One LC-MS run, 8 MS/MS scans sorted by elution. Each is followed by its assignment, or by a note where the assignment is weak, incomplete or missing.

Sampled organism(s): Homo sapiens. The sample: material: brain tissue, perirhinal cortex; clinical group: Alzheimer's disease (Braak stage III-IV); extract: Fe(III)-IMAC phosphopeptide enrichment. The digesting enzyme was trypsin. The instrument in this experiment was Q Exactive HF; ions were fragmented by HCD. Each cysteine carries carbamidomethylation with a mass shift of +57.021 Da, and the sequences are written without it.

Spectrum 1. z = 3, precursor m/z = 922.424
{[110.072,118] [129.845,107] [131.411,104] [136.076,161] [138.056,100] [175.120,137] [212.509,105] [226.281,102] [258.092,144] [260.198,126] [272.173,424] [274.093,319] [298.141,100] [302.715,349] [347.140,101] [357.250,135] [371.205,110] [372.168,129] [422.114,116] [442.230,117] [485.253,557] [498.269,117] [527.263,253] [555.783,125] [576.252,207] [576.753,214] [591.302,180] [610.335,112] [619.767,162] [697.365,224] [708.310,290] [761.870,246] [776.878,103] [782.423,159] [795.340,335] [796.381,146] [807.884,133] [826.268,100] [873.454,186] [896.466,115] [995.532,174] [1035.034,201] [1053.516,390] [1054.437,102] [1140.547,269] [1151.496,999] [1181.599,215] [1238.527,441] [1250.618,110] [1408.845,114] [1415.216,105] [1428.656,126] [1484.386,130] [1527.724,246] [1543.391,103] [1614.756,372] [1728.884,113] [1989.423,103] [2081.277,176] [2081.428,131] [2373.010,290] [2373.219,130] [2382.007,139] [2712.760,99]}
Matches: {"HAYLPSIGGVDASCVSPCVSPTAS(ph)PR": "90%", "HAYLPSIGGVDASCVSPCVSPT(ph)ASPR": "5%"}
Too few site-determining ions to place the modification firmly.
Chemical formula: C114H182N33O41PS2 | Calculated mass: 2764.2350 Da | From protein: Gamma-aminobutyric acid type B receptor subunit 2 (GABBR2, O75899) | Location: 901-926 | Measured neutral mass: 2764.250 Da
Fragment assignments (first sequence):
{[110.072,118][imm(H)] [129.845,107][unknown] [131.411,104][unknown] [136.076,161][imm(Y)] [138.056,100][unknown] [175.120,137][y1] [212.509,105][unknown] [226.281,102][unknown] [258.092,144][int(PC)] [260.198,126][unknown] [272.173,424][y2] [274.093,319][unknown] [298.141,100][unknown] [302.715,349][unknown] [347.140,101][int(SCV)] [357.250,135][unknown] [371.205,110][unknown] [372.168,129][b3] [422.114,116][unknown] [442.230,117][unknown] [485.253,557][b4] [498.269,117][b10²⁺] [527.263,253][y10-H3PO4²⁺] [555.783,125][b11²⁺] [576.252,207][y10²⁺] [576.753,214][y10²⁺ 13C] [591.302,180][b12²⁺] [610.335,112][y6-H3PO4] [619.767,162][y11²⁺] [697.365,224][y7-H3PO4] [708.310,290][y6] [761.870,246][unknown] [776.878,103][unknown] [782.423,159][b7] [795.340,335][y7] [796.381,146][unknown] [807.884,133][b16²⁺] [826.268,100][unknown] [873.454,186][unknown] [896.466,115][b9] [995.532,174][b10] [1035.034,201][unknown] [1053.516,390][y10-H3PO4] [1054.437,102][y9] [1140.547,269][y11-H3PO4] [1151.496,999][y10] [1181.599,215][b12] [1238.527,441][y11] [1250.618,110][b13-H2O] [1408.845,114][unknown] [1415.216,105][unknown] [1428.656,126][b14] [1484.386,130][unknown] [1527.724,246][b15] [1543.391,103][unknown] [1614.756,372][b16] [1728.884,113][unknown] [1989.423,103][unknown] [2081.277,176][unknown] [2081.428,131][unknown] [2373.010,290][unknown] [2373.219,130][unknown] [2382.007,139][unknown] [2712.760,99][unknown]}

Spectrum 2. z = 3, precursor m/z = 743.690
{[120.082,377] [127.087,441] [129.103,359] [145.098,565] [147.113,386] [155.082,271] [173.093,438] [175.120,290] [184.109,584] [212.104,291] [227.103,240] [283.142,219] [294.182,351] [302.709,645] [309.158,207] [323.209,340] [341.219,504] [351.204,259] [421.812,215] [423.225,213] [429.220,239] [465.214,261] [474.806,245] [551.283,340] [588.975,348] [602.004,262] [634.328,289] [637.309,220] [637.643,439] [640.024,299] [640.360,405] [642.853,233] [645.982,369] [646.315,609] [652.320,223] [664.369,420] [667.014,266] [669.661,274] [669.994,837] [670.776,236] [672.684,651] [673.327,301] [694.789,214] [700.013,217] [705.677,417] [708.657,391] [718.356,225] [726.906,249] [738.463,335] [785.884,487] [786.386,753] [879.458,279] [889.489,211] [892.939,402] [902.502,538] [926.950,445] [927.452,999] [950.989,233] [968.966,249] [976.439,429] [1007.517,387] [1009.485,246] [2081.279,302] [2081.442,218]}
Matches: {"NPPGPVSS(ph)EPAS(ph)PLHTIVIR isolated at M+1": "30%", "NPPGPVS(ph)SEPAS(ph)PLHTIVIR isolated at M+1": "20%"}
Too few site-determining ions to place the modification firmly.
Measured neutral mass: 2228.048 Da (M+1 peak)
Fragment assignments (first sequence):
{[120.082,377][unknown] [127.087,441][unknown] [129.103,359][unknown] [145.098,565][unknown] [147.113,386][unknown] [155.082,271][unknown] [173.093,438][unknown] [175.120,290][y1] [184.109,584][a2] [212.104,291][b2] [227.103,240][unknown] [283.142,219][unknown] [294.182,351][unknown] [302.709,645][unknown] [309.158,207][b3] [323.209,340][unknown] [341.219,504][unknown] [351.204,259][unknown] [421.812,215][unknown] [423.225,213][unknown] [429.220,239][unknown] [465.214,261][unknown] [474.806,245][y8²⁺] [551.283,340][unknown] [588.975,348][unknown] [602.004,262][unknown] [634.328,289][unknown] [637.309,220][unknown] [637.643,439][unknown] [640.024,299][unknown] [640.360,405][unknown] [642.853,233][unknown] [645.982,369][unknown] [646.315,609][unknown] [652.320,223][unknown] [664.369,420][unknown] [667.014,266][unknown] [669.661,274][unknown] [669.994,837][unknown] [670.776,236][unknown] [672.684,651][unknown] [673.327,301][unknown] [694.789,214][unknown] [700.013,217][unknown] [705.677,417][unknown] [708.657,391][unknown] [718.356,225][b8-H3PO4] [726.906,249][unknown] [738.463,335][y6] [785.884,487][unknown] [786.386,753][unknown] [879.458,279][unknown] [889.489,211][unknown] [892.939,402][unknown] [902.502,538][unknown] [926.950,445][unknown] [927.452,999][unknown] [950.989,233][unknown] [968.966,249][unknown] [976.439,429][unknown] [1007.517,387][unknown] [1009.485,246][unknown] [2081.279,302][unknown] [2081.442,218][unknown]}

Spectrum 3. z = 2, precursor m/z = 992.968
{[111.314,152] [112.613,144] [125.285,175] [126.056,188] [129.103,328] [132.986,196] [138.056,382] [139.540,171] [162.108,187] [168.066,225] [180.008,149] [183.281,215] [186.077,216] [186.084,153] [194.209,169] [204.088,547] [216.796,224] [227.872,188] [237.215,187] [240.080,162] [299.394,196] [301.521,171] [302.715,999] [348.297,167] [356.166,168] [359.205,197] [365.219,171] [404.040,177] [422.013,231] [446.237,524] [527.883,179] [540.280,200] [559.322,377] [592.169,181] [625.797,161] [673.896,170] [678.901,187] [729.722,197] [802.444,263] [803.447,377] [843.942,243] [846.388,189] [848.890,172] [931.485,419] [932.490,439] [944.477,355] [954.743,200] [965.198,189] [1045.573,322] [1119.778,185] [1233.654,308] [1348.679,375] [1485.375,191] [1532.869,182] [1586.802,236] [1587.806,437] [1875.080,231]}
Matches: {"NSVGS(ph)LDSTIEGSVISSPR": "55%", "NSVGSLDS(ph)TIEGSVISSPR": "20%", "NS(ph)VGSLDSTIEGSVISSPR": "10%"}
Too few site-determining ions to place the modification firmly.
From protein: IQ motif and SEC7 domain-containing protein 2 (IQSEC2, Q5JU85) | Location: 1157-1175 | Measured neutral mass: 1983.921 Da
Fragment assignments (first sequence):
{[111.314,152][unknown] [112.613,144][unknown] [125.285,175][unknown] [126.056,188][unknown] [129.103,328][unknown] [132.986,196][unknown] [138.056,382][unknown] [139.540,171][unknown] [162.108,187][unknown] [168.066,225][unknown] [180.008,149][unknown] [183.281,215][unknown] [186.077,216][unknown] [186.084,153][unknown] [194.209,169][unknown] [204.088,547][unknown] [216.796,224][unknown] [227.872,188][unknown] [237.215,187][unknown] [240.080,162][unknown] [299.394,196][unknown] [301.521,171][unknown] [302.715,999][unknown] [348.297,167][unknown] [356.166,168][unknown] [359.205,197][y3] [365.219,171][unknown] [404.040,177][unknown] [422.013,231][unknown] [446.237,524][y4] [527.883,179][unknown] [540.280,200][b6-H3PO4] [559.322,377][y5] [592.169,181][unknown] [625.797,161][unknown] [673.896,170][unknown] [678.901,187][unknown] [729.722,197][unknown] [802.444,263][y8] [803.447,377][unknown] [843.942,243][unknown] [846.388,189][unknown] [848.890,172][unknown] [931.485,419][y9] [932.490,439][y9 13C] [944.477,355][unknown] [954.743,200][unknown] [965.198,189][unknown] [1045.573,322][unknown] [1119.778,185][unknown] [1233.654,308][unknown] [1348.679,375][unknown] [1485.375,191][unknown] [1532.869,182][unknown] [1586.802,236][y16-H3PO4] [1587.806,437][y16-H3PO4 13C] [1875.080,231][unknown]}

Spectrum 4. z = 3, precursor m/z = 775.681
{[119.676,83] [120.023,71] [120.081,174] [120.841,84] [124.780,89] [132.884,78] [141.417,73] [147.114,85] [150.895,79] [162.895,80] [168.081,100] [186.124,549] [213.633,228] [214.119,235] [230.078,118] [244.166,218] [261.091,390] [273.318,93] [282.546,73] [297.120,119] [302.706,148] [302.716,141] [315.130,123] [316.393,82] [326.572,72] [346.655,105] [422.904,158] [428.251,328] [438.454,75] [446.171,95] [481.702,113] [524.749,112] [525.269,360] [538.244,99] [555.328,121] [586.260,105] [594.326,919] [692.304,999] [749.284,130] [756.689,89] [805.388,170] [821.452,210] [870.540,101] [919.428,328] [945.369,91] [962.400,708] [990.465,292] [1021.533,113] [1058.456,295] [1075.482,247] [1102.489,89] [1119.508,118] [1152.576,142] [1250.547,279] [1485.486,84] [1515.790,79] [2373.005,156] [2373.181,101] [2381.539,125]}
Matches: {"NVGNNSFNDIMEANLPS(ph)PSPK": "95%"}
Chemical formula: C95H150N27O37PS | Calculated mass: 2324.0144 Da | From protein: Arf-GAP with SH3 domain, ANK repeat and PH domain-containing protein 1 (ASAP1, Q9ULH1) | Location: 509-529 | Measured neutral mass: 2324.021 Da
Fragment assignments:
{[119.676,83][unknown] [120.023,71][unknown] [120.081,174][imm(F)] [120.841,84][unknown] [124.780,89][unknown] [132.884,78][unknown] [141.417,73][unknown] [147.114,85][y1] [150.895,79][unknown] [162.895,80][unknown] [168.081,100][unknown] [186.124,549][a2] [213.633,228][unknown] [214.119,235][b2] [230.078,118][int(ND)] [244.166,218][y2] [261.091,390][int(ME)] [273.318,93][unknown] [282.546,73][unknown] [297.120,119][int(EAN-H2O)] [302.706,148][unknown] [302.716,141][unknown] [315.130,123][int(EAN)] [316.393,82][unknown] [326.572,72][unknown] [346.655,105][y6²⁺] [422.904,158][unknown] [428.251,328][y4] [438.454,75][unknown] [446.171,95][int(MEAN)] [481.702,113][unknown] [524.749,112][unknown] [525.269,360][unknown] [538.244,99][unknown] [555.328,121][unknown] [586.260,105][b6] [594.326,919][y6-H3PO4] [692.304,999][y6] [749.284,130][unknown] [756.689,89][unknown] [805.388,170][y7] [821.452,210][y8-H3PO4] [870.540,101][unknown] [919.428,328][y8] [945.369,91][b9-NH3] [962.400,708][b9] [990.465,292][y9] [1021.533,113][y10-H3PO4] [1058.456,295][b10-NH3] [1075.482,247][b10] [1102.489,89][y10-NH3] [1119.508,118][y10] [1152.576,142][y11-H3PO4] [1250.547,279][y11] [1485.486,84][unknown] [1515.790,79][unknown] [2373.005,156][unknown] [2373.181,101][unknown] [2381.539,125][unknown]}

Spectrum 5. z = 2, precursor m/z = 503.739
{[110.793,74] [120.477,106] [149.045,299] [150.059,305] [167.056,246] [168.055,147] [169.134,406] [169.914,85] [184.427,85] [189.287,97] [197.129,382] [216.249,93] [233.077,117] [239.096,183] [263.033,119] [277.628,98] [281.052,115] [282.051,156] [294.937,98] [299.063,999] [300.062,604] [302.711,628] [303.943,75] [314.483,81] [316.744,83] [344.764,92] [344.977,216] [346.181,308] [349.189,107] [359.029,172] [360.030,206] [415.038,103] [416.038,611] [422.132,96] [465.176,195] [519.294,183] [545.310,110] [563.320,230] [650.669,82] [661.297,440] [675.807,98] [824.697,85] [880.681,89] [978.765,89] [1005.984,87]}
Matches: {"TS(ph)PVPVPVM": "35%", "T(ph)SPVPVPVM": "5%"}
Too few site-determining ions to place the modification firmly.
Measured neutral mass: 1005.463 Da
Fragment assignments (first sequence):
{[110.793,74][unknown] [120.477,106][unknown] [149.045,299][unknown] [150.059,305][y1] [167.056,246][unknown] [168.055,147][unknown] [169.134,406][unknown] [169.914,85][unknown] [184.427,85][unknown] [189.287,97][unknown] [197.129,382][unknown] [216.249,93][unknown] [233.077,117][unknown] [239.096,183][unknown] [263.033,119][unknown] [277.628,98][unknown] [281.052,115][unknown] [282.051,156][unknown] [294.937,98][unknown] [299.063,999][unknown] [300.062,604][unknown] [302.711,628][unknown] [303.943,75][unknown] [314.483,81][unknown] [316.744,83][unknown] [344.764,92][unknown] [344.977,216][unknown] [346.181,308][y3] [349.189,107][unknown] [359.029,172][unknown] [360.030,206][unknown] [415.038,103][unknown] [416.038,611][unknown] [422.132,96][unknown] [465.176,195][b4] [519.294,183][unknown] [545.310,110][unknown] [563.320,230][b6-H3PO4] [650.669,82][unknown] [661.297,440][b6] [675.807,98][unknown] [824.697,85][unknown] [880.681,89][unknown] [978.765,89][unknown] [1005.984,87][unknown]}

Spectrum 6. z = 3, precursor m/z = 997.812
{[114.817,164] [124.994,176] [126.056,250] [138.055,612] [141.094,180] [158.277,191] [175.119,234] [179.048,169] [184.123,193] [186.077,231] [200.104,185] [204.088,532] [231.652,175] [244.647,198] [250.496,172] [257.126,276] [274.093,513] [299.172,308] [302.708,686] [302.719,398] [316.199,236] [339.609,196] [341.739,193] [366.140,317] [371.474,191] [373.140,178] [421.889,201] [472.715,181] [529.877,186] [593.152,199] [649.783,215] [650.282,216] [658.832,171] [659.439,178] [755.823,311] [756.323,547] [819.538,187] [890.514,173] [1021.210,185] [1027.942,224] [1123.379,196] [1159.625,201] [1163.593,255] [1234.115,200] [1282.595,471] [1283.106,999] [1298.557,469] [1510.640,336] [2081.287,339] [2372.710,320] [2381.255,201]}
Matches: {"VAQQPLSLVGCEVVPDPSPDHLY(ph)SFR isolated at M+1": "50%"}
Measured neutral mass: 2990.414 Da (M+1 peak)
Fragment assignments:
{[114.817,164][unknown] [124.994,176][unknown] [126.056,250][unknown] [138.055,612][unknown] [141.094,180][unknown] [158.277,191][unknown] [175.119,234][y1] [179.048,169][unknown] [184.123,193][unknown] [186.077,231][unknown] [200.104,185][unknown] [204.088,532][unknown] [231.652,175][unknown] [244.647,198][unknown] [250.496,172][unknown] [257.126,276][unknown] [274.093,513][unknown] [299.172,308][b3] [302.708,686][unknown] [302.719,398][unknown] [316.199,236][unknown] [339.609,196][unknown] [341.739,193][unknown] [366.140,317][unknown] [371.474,191][unknown] [373.140,178][unknown] [421.889,201][unknown] [472.715,181][unknown] [529.877,186][unknown] [593.152,199][unknown] [649.783,215][y10²⁺] [650.282,216][y10²⁺ 13C] [658.832,171][unknown] [659.439,178][unknown] [755.823,311][y12²⁺] [756.323,547][y12²⁺ 13C] [819.538,187][unknown] [890.514,173][unknown] [1021.210,185][unknown] [1027.942,224][y17²⁺] [1123.379,196][unknown] [1159.625,201][unknown] [1163.593,255][unknown] [1234.115,200][unknown] [1282.595,471][y22²⁺] [1283.106,999][y22²⁺ 13C] [1298.557,469][y10] [1510.640,336][y12] [2081.287,339][unknown] [2372.710,320][unknown] [2381.255,201][unknown]}

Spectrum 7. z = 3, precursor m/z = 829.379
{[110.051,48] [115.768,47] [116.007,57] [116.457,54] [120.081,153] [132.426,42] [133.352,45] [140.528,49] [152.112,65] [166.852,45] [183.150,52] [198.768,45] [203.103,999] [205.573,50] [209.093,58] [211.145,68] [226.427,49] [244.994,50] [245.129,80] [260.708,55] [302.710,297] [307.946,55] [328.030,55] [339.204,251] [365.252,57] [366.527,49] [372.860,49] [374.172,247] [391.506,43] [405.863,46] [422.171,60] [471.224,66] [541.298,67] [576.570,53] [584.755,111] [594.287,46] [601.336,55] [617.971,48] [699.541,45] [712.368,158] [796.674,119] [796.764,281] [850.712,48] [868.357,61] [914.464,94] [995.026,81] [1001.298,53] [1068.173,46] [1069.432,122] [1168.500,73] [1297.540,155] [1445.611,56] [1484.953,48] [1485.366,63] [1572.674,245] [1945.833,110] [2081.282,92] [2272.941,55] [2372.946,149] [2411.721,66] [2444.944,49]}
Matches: {"RSSAGS(ph)LESNVEFQPFEPLQPS": "40%", "RSS(ph)AGSLESNVEFQPFEPLQPS": "20%", "RS(ph)SAGSLESNVEFQPFEPLQPS": "20%"}
Too few site-determining ions to place the modification firmly.
From protein: IQ motif and SEC7 domain-containing protein 1 (IQSEC1, Q6DN90) | Location: 938-959 | Measured neutral mass: 2485.115 Da
Fragment assignments (first sequence):
{[110.051,48][unknown] [115.768,47][unknown] [116.007,57][unknown] [116.457,54][unknown] [120.081,153][imm(F)] [132.426,42][unknown] [133.352,45][unknown] [140.528,49][unknown] [152.112,65][unknown] [166.852,45][unknown] [183.150,52][unknown] [198.768,45][unknown] [203.103,999][y2] [205.573,50][unknown] [209.093,58][unknown] [211.145,68][unknown] [226.427,49][unknown] [244.994,50][unknown] [245.129,80][unknown] [260.708,55][unknown] [302.710,297][unknown] [307.946,55][unknown] [328.030,55][unknown] [339.204,251][int(PLQ)] [365.252,57][unknown] [366.527,49][unknown] [372.860,49][unknown] [374.172,247][int(PFE)] [391.506,43][unknown] [405.863,46][unknown] [422.171,60][unknown] [471.224,66][int(PFEP)] [541.298,67][y5] [576.570,53][unknown] [584.755,111][b11²⁺] [594.287,46][unknown] [601.336,55][unknown] [617.971,48][unknown] [699.541,45][unknown] [712.368,158][int(PFEPLQ)] [796.674,119][unknown] [796.764,281][unknown] [850.712,48][unknown] [868.357,61][b8] [914.464,94][y8] [995.026,81][unknown] [1001.298,53][unknown] [1068.173,46][unknown] [1069.432,122][b10] [1168.500,73][b11] [1297.540,155][b12] [1445.611,56][unknown] [1484.953,48][unknown] [1485.366,63][unknown] [1572.674,245][b14] [1945.833,110][b17] [2081.282,92][unknown] [2272.941,55][unknown] [2372.946,149][unknown] [2411.721,66][unknown] [2444.944,49][unknown]}

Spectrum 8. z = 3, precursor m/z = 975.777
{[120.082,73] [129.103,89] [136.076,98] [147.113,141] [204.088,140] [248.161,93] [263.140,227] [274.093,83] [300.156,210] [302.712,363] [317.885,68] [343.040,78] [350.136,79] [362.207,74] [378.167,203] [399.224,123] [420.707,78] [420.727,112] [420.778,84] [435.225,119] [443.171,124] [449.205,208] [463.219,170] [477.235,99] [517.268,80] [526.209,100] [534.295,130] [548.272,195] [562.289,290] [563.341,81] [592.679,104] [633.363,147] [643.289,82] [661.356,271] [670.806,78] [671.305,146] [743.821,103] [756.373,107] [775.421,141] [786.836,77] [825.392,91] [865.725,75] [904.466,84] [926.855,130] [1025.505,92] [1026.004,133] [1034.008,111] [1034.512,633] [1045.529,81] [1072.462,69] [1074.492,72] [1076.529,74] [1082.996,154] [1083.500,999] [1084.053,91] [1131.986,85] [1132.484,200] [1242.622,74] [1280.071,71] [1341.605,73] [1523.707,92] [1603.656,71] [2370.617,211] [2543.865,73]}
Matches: {"LADYVVPGCQTVLS(ph)PTAS(ph)EPDTTLTK isolated at M+2": "55%", "LADYVVPGCQTVLS(ph)PT(ph)ASEPDTTLTK isolated at M+2": "25%"}
Too few site-determining ions to place the modification firmly.
From protein: Probable E3 ubiquitin-protein ligase HECTD4 (HECTD4, Q9Y4D8) | Location: 1480-1505 | Measured neutral mass: 2924.309 Da (M+2 peak)
Fragment assignments (first sequence):
{[120.082,73][unknown] [129.103,89][y1-H2O] [136.076,98][imm(Y)] [147.113,141][y1] [204.088,140][unknown] [248.161,93][y2] [263.140,227][unknown] [274.093,83][unknown] [300.156,210][b3] [302.712,363][unknown] [317.885,68][unknown] [343.040,78][unknown] [350.136,79][int(ADY)] [362.207,74][int(YVV)] [378.167,203][int(DYV)] [399.224,123][unknown] [420.707,78][unknown] [420.727,112][unknown] [420.778,84][unknown] [435.225,119][a4] [443.171,124][int(PGCQ)] [449.205,208][int(ADYV)] [463.219,170][b4] [477.235,99][int(DYVV)] [517.268,80][unknown] [526.209,100][unknown] [534.295,130][a5] [548.272,195][unknown] [562.289,290][b5] [563.341,81][y5] [592.679,104][unknown] [633.363,147][a6] [643.289,82][int(PGCQTV)] [661.356,271][b6] [670.806,78][y12²⁺] [671.305,146][y12²⁺ 13C] [743.821,103][unknown] [756.373,107][unknown] [775.421,141][y7] [786.836,77][unknown] [825.392,91][unknown] [865.725,75][unknown] [904.466,84][y8] [926.855,130][unknown] [1025.505,92][unknown] [1026.004,133][unknown] [1034.008,111][unknown] [1034.512,633][unknown] [1045.529,81][unknown] [1072.462,69][unknown] [1074.492,72][unknown] [1076.529,74][unknown] [1082.996,154][y20-H3PO4²⁺] [1083.500,999][y20-H3PO4²⁺ 13C] [1084.053,91][unknown] [1131.986,85][y20²⁺] [1132.484,200][y20²⁺ 13C] [1242.622,74][y12-H3PO4] [1280.071,71][unknown] [1341.605,73][unknown] [1523.707,92][unknown] [1603.656,71][y14-NH3] [2370.617,211][unknown] [2543.865,73][unknown]}